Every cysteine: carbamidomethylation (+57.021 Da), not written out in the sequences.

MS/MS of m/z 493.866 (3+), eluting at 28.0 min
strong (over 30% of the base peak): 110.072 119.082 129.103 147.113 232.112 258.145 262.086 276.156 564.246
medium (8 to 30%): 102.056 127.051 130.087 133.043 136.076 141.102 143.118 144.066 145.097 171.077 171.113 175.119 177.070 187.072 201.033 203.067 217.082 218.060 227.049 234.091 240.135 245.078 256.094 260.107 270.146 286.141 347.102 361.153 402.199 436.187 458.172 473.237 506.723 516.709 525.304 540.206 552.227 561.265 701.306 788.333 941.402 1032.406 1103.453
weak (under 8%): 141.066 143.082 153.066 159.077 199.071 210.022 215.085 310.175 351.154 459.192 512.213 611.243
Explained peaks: no ion series assigned
Best candidate: not identified

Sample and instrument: The sample originates from Mus musculus. Experimental condition: material: whole brain lysate immunoprecipitate; treatment: anti-Gαo IP, GDP; dose: 100 µM nucleotide; extract: gel plug in-gel tryptic digest. Enzyme used for proteolysis: trypsin. Recorded with HCD fragmentation (instrument: Q Exactive Plus).